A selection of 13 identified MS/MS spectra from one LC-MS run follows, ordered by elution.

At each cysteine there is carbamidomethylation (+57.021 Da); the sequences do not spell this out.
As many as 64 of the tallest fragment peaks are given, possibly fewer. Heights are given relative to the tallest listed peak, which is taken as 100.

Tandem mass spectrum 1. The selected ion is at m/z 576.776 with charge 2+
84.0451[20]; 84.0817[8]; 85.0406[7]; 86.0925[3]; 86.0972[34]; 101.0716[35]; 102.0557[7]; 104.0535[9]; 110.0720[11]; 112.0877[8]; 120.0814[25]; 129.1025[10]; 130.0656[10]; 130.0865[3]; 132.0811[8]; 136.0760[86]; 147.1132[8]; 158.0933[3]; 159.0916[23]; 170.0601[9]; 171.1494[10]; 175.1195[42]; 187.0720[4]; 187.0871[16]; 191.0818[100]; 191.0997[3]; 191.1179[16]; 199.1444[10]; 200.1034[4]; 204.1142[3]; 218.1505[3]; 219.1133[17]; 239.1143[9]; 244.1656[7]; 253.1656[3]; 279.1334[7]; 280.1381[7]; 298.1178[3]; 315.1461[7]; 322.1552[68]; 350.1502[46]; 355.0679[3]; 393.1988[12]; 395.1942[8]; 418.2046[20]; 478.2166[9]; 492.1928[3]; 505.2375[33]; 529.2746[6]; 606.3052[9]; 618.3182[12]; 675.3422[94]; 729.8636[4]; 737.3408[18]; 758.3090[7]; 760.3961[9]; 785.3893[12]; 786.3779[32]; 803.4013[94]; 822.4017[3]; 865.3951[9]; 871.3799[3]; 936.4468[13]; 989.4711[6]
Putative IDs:
1. YWQGLSGGER: 99%
Bond coverage: 6 of 9 | From protein: ABC transporter related protein (Pden_2982, A1B6C1) | Protein positions: 134-143
Ion assignments: 84.05 immonium E-H2O | 86.10 immonium L/I | 101.07 immonium Q | 102.06 immonium E | 112.09 immonium R-NH3 | 136.08 immonium Y | 158.09 y1-NH3 | 159.09 immonium W | 175.12 y1 | 187.07 internal GE | 315.15 internal WQ | 322.16 a2 | 350.15 b2 | 393.20 y8-H2O^2+ | 418.20 y4 | 505.24 y5 | 618.32 y6 | 675.34 y7 | 785.39 y8-H2O | 786.38 y8-NH3 | 803.40 y8

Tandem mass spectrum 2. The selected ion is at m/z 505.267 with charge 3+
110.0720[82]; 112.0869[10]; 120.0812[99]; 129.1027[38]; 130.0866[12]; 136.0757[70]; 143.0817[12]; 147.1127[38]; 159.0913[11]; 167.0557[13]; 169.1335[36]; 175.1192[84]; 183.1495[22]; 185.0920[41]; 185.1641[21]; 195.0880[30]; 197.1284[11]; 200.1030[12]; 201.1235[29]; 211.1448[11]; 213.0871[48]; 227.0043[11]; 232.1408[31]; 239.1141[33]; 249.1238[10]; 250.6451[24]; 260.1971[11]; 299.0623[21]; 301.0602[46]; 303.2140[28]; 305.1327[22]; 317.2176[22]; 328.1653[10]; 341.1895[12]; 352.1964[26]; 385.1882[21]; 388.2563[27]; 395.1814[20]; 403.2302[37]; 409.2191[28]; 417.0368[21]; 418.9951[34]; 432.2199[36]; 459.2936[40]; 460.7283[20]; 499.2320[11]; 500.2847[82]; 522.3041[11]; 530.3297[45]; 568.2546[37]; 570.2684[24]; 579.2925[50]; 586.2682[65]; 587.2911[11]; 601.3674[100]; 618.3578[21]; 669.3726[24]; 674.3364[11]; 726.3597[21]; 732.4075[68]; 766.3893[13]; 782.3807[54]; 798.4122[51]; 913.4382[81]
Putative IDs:
1. THLM[+15.9949]SPVMAAAAGIK: 99%
Bond coverage: 12 of 14 | From protein: 3-isopropylmalate dehydratase large subunit (leuC, A1B513) | Protein positions: 450-464
Ion assignments: 110.07 immonium H | 129.10 y1-H2O | 130.09 y1-NH3 | 147.11 y1 | 200.10 internal AAG | 239.11 b2 | 260.20 y2 | 317.22 y3 | 352.20 b3 | 388.26 y4 | 459.29 y5 | 499.23 b4 | 530.33 y6 | 568.25 b5-H2O | 586.27 b5 | 601.37 y7 | 732.41 y8 | 782.38 b7 | 913.44 b8

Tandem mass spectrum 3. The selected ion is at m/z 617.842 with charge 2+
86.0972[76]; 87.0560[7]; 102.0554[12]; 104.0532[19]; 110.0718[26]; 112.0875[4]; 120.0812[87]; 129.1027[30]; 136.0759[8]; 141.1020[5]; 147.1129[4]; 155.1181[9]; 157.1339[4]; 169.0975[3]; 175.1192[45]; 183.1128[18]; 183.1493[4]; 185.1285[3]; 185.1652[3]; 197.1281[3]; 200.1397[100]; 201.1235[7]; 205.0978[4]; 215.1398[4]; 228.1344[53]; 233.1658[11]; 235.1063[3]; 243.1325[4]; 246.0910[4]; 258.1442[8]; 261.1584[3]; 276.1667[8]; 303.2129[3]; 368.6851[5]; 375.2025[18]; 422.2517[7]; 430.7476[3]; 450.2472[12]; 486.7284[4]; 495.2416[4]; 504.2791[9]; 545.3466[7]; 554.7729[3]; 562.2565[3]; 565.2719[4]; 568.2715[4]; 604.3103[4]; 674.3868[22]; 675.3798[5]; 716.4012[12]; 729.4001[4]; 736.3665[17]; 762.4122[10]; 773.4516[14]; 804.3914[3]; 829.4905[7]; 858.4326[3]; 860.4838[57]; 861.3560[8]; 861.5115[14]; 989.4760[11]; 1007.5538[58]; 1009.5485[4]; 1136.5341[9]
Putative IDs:
1. NLFSVEELKR: 99%
Bond coverage: 7 of 9 | From protein: Transcriptional regulator, TetR family (Pden_4630, A1BAZ9) | Protein positions: 171-180
Ion assignments: 86.10 immonium L/I | 87.06 a1 | 102.06 immonium E | 112.09 immonium R-NH3 | 120.08 immonium F | 175.12 y1 | 200.14 a2 | 215.14 internal EL-CO | 228.13 b2 | 233.17 internal LF-CO | 235.11 internal FS | 243.13 internal EL | 261.16 internal LF | 303.21 y2 | 375.20 b3 | 430.75 y7^2+ | 504.28 y8^2+ | 545.35 y4 | 674.39 y5 | 773.45 y6 | 860.48 y7 | 1007.55 y8

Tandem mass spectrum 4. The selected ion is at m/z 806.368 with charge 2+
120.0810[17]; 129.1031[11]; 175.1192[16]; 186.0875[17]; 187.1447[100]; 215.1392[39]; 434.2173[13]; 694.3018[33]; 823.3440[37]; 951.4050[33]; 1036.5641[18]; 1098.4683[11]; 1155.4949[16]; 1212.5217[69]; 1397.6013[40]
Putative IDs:
1. TIGQGGFQEMEQMR: 99%
Bond coverage: 9 of 13
Ion assignments: 120.08 immonium F | 175.12 y1 | 186.09 internal GQ | 187.14 a2 | 215.14 b2 | 434.22 y3 | 694.30 y5 | 823.34 y6 | 951.41 y7 | 1098.47 y8 | 1155.49 y9 | 1212.52 y10 | 1397.60 y12

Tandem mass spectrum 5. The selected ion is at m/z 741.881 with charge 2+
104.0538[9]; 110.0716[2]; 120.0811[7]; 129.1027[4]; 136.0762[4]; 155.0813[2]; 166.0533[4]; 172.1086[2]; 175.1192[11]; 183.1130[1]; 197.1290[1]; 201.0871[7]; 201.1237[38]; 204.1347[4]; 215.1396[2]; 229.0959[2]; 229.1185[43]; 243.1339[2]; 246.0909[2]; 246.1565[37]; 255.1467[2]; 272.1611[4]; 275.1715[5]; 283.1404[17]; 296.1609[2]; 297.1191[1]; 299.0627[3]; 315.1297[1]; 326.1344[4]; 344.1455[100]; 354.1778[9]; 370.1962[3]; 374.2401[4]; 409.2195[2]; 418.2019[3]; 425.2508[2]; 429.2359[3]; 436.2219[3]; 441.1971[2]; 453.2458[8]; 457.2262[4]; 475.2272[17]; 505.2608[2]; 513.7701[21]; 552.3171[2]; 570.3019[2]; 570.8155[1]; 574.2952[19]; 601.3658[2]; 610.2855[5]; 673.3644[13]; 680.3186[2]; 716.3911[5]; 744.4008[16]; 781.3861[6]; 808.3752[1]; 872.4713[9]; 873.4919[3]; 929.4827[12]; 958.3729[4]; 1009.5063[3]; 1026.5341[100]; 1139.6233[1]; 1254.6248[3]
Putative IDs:
1. DLDLPGQAVVGGDAR: 99%
Bond coverage: 11 of 14 | From protein: Ribonuclease HII (rnhB, A1B3V0) | Protein positions: 122-136
Ion assignments: 155.08 internal PG | 175.12 y1 | 201.12 a2 | 229.12 b2 | 246.16 y2 | 283.14 internal PGQ | 326.13 b3-H2O | 344.15 b3 | 354.18 internal PGQA | 418.20 y4 | 429.24 a4 | 453.25 internal PGQAV | 457.23 b4 | 475.23 y5 | 505.26 y11-NH3^2+ | 513.77 y11^2+ | 552.32 internal PGQAVV | 574.30 y6 | 673.36 y7 | 744.40 y8 | 929.48 y10 | 1009.51 y11-NH3 | 1026.53 y11 | 1139.62 y12

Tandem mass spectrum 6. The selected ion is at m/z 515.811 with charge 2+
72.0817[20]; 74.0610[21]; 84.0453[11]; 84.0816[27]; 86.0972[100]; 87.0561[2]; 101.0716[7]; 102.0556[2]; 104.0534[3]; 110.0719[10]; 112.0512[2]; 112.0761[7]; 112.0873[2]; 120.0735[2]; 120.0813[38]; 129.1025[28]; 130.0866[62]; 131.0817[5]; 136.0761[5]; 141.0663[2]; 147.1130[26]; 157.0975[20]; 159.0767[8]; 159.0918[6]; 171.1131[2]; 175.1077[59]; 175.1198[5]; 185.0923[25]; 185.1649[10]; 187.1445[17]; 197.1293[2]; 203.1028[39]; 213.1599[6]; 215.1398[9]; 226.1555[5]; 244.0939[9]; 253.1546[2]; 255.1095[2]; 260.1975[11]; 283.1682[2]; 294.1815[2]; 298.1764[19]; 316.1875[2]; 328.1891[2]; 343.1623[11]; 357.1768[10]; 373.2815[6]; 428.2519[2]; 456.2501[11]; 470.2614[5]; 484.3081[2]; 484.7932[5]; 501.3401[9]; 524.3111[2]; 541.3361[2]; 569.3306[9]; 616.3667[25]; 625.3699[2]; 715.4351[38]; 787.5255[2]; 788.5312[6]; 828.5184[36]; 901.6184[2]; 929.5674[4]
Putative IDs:
1. TTLVDQLLK: 99%
Bond coverage: 8 of 8 | From protein: Large ribosomal subunit assembly factor BipA (bipA, A1B997) | Protein positions: 17-25
Ion assignments: 72.08 immonium V | 74.06 a1 | 84.05 immonium Q-NH3 | 84.08 immonium K-NH3 | 86.10 immonium L/I | 101.07 immonium Q | 129.10 y1-H2O | 130.09 y1-NH3 | 147.11 y1 | 175.11 a2 | 185.09 b2-H2O | 185.16 internal LV-CO | 187.14 internal TL-CO | 197.13 internal TL-H2O | 203.10 b2 | 213.16 internal LV | 215.14 internal TL | 244.09 internal DQ | 260.20 y2 | 298.18 b3-H2O | 316.19 b3 | 328.19 internal LVD | 343.16 internal VDQ | 357.18 internal DQL | 373.28 y3 | 470.26 internal DQLL | 501.34 y4 | 616.37 y5 | 715.44 y6 | 828.52 y7 | 929.57 y8

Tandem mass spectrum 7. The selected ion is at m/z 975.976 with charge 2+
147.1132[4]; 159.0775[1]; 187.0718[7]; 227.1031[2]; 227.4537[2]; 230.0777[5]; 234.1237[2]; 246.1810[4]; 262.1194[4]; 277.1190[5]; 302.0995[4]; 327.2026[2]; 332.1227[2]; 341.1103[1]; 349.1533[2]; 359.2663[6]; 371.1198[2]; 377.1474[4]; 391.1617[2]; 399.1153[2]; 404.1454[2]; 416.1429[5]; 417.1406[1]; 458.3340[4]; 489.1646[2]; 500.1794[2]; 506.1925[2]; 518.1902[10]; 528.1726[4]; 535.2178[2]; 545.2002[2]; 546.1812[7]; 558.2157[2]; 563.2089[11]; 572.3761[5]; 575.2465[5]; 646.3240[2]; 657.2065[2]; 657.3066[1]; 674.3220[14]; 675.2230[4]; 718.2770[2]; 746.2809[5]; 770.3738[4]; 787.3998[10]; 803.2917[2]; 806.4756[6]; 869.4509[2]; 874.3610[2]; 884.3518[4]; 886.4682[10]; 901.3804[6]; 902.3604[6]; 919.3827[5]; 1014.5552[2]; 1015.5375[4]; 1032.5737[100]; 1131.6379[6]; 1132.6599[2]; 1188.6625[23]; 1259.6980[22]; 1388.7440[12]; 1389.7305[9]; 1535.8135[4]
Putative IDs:
1. GEDNFEAGVPESFNVLVK: 99%
Bond coverage: 14 of 17 | From protein: DNA-directed RNA polymerase subunit beta (rpoB, A1B015) | Protein positions: 1347-1364
Ion assignments: 147.11 y1 | 159.08 a2 | 187.07 b2 | 227.10 internal PE | 230.08 internal DN | 234.12 internal NF-CO | 246.18 y2 | 262.12 internal NF | 277.12 internal FE | 302.10 b3 | 327.20 internal NVL | 349.15 internal SFN | 359.27 y3 | 377.15 internal DNF | 391.16 internal NFE | 399.12 b4-NH3 | 416.14 b4 | 458.33 y4 | 506.19 internal EDNF | 535.22 a5 | 545.20 b5-H2O | 546.18 b5-NH3 | 563.21 b5 | 572.38 y5 | 575.25 internal PESFN | 675.22 b6-NH3 | 803.29 b8-NH3 | 806.48 y7 | 901.38 b9-H2O | 902.36 b9-NH3 | 919.38 b9 | 1014.56 y9-H2O | 1015.54 y9-NH3 | 1032.57 y9 | 1131.64 y10 | 1188.66 y11 | 1259.70 y12 | 1388.74 y13 | 1535.81 y14

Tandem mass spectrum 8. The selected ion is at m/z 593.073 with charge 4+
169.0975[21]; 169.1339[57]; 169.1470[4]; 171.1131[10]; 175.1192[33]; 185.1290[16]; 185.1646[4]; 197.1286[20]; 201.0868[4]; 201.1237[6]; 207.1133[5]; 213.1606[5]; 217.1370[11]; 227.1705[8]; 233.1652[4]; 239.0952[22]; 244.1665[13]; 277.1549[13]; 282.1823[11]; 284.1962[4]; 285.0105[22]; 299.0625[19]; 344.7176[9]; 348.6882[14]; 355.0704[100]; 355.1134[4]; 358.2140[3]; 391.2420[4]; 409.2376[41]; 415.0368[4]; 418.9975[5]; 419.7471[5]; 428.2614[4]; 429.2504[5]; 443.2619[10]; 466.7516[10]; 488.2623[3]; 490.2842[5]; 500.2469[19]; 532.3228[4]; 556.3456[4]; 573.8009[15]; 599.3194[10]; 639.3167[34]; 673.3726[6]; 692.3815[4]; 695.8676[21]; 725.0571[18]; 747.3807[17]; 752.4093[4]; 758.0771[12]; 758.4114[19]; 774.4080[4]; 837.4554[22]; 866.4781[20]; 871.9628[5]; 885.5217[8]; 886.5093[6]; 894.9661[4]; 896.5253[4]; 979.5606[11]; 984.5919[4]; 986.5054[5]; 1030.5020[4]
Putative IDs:
1. PVVERDGLLIMVDDERFPLR: 90%
Bond coverage: 13 of 19
Ion assignments: 169.13 a2 | 171.11 internal GL | 175.12 y1 | 197.13 b2 | 284.20 internal GLL | 344.72 y5^2+ | 348.69 b6^2+ | 358.21 internal LIM | 409.24 y6^2+ | 466.75 y7^2+ | 490.28 b9^2+ | 500.25 internal VERD | 532.32 y4 | 573.80 y9^2+ | 639.32 y10^2+ | 695.87 y11^2+ | 725.06 y18^3+ | 752.41 y12^2+ | 758.08 y19^3+ | 758.41 y19^3+ isotope | 837.46 y14^2+ | 866.48 b8 | 894.97 y15^2+ | 979.56 b9 | 1030.50 y8-NH3

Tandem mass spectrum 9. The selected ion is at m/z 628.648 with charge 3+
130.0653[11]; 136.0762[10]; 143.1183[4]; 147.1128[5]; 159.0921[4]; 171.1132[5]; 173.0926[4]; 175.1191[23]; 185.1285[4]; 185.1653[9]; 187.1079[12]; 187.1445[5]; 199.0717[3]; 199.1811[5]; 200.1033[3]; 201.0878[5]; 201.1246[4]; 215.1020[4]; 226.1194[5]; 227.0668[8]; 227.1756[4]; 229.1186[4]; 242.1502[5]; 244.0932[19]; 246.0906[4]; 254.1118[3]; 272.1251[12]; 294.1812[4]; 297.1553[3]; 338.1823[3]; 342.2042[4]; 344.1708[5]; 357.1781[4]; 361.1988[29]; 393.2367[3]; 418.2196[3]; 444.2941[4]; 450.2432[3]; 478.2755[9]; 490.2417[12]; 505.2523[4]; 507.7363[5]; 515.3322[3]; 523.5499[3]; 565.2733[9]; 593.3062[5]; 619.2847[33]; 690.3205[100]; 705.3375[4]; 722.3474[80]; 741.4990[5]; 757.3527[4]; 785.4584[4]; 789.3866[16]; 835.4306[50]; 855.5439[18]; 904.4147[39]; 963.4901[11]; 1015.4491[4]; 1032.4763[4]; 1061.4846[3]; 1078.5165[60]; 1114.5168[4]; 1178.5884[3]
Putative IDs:
1. QPIRDELQDVAEEWR: 99%
Bond coverage: 9 of 14 | From protein: Elongation factor G (fusA, A1B023) | Protein positions: 211-225
Ion assignments: 143.12 internal VA-CO | 159.09 immonium W | 171.11 internal VA | 173.09 internal AE-CO | 175.12 y1 | 187.11 internal DV-CO | 201.09 internal AE | 215.10 internal DV | 226.12 b2 | 242.15 internal LQ | 244.09 internal QD | 297.16 b5-NH3^2+ | 344.17 y2-NH3 | 357.18 internal LQD | 361.20 y2 | 418.22 b7-NH3^2+ | 478.28 b4-NH3 | 490.24 y3 | 507.74 y8-H2O^2+ | 593.31 b5-NH3 | 619.28 y4 | 690.32 y5 | 722.35 b6-NH3 | 789.39 y6 | 835.43 b7-NH3 | 904.41 y7 | 963.49 b8-NH3 | 1015.45 y8-NH3 | 1032.48 y8 | 1078.52 b9-NH3
Likely interfering peptide: STTINILAGLVR, charge 2, m/z 629.38; its peaks: 444.29 y4 | 515.33 y5 | 741.50 y7 | 855.54 y8

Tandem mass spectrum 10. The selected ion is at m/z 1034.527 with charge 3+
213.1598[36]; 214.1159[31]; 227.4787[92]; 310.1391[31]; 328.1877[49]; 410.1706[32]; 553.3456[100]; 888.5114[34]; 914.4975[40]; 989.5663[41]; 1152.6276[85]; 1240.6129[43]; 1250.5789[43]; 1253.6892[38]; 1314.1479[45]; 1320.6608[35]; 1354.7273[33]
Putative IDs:
1. LVDFFLEDARNPDSQTTYTSTEALLVR: 90%
Bond coverage: 10 of 26 | From protein: Permease YjgP/YjgQ family protein (Pden_0902, A1B0G9) | Protein positions: 170-196
Ion assignments: 213.16 b2 | 328.19 b3 | 410.17 internal DFF | 888.51 y8 | 989.57 y9 | 1152.63 y10 | 1240.61 y22^2+ | 1253.69 y11 | 1314.15 y23^2+ | 1320.66 b11 | 1354.73 y12

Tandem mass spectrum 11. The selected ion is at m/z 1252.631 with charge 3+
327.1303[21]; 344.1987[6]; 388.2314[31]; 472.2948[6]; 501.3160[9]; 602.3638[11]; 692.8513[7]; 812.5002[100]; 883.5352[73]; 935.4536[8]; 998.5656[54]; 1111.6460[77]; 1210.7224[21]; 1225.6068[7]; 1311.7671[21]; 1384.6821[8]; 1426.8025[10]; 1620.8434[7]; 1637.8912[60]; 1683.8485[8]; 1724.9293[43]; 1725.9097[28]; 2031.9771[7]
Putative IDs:
1. QTGSSFKPFVYAAALDQGYSPNDTVLDAPLTINVR: 90%
Bond coverage: 14 of 34 | From protein: peptidoglycan glycosyltransferase (Pden_2033, A1B3N1) | Protein positions: 424-458
Ion assignments: 327.13 internal PND | 344.20 internal PFV | 388.23 y3 | 472.29 internal KPFV | 501.32 y4 | 602.36 y5 | 692.85 b13^2+ | 812.50 y7 | 883.54 y8 | 998.57 y9 | 1111.65 y10 | 1210.72 y11 | 1225.61 b11-NH3 | 1311.77 y12 | 1384.68 b13 | 1426.80 y13 | 1620.84 y15-NH3 | 1637.89 y15 | 1683.85 b16 | 1724.93 y16 | 2031.98 b19

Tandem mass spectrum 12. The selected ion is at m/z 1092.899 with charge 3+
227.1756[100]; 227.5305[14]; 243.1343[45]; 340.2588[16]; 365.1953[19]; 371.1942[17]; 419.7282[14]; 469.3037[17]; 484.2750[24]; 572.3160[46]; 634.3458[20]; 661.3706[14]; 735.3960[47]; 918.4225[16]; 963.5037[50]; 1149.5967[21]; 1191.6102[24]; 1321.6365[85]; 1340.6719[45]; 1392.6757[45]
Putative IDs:
1. IIQNFNVDKAEISGLELAGDWDITSTLSAR: 90%
Bond coverage: 8 of 29 | From protein: TonB-dependent receptor (Pden_2046, A1B3P4) | Protein positions: 553-582
Ion assignments: 227.18 b2 | 243.13 internal EI | 371.19 internal ELAG | 572.32 b10^2+ | 634.35 y6 | 735.40 y7 | 963.50 y9 | 1149.60 y10 | 1321.64 y12 | 1392.68 y13

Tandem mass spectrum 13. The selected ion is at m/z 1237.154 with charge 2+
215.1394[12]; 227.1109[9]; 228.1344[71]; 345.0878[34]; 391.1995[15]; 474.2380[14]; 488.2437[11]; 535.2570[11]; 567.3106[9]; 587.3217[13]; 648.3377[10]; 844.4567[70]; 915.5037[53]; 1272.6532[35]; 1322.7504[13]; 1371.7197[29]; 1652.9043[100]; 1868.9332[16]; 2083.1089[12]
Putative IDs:
1. VQYTITDPALVDEIAPVLGEAMK: 90%
Bond coverage: 9 of 22 | From protein: Endoribonuclease L-PSP (Pden_0012, A1AXY5) | Protein positions: 73-95
Ion assignments: 215.14 internal TI | 228.13 b2 | 391.20 b3 | 474.24 b4-H2O | 535.26 y5 | 567.31 internal PVLGEA | 587.32 b5-H2O | 648.34 y6 | 844.46 y8 | 915.50 y9 | 1272.65 y12 | 1371.72 y13 | 1652.90 y16 | 2083.11 y20

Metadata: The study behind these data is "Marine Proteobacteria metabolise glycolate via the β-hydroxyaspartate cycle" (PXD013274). Taxonomy: Paracoccus denitrificans PD1222. Recorded for this sample: strain: PD1222; material: cells; time: mid-exponential phase; extract: SDS lysate, tryptic peptides (SP3). Digested with trypsin. Data were collected on Q Exactive.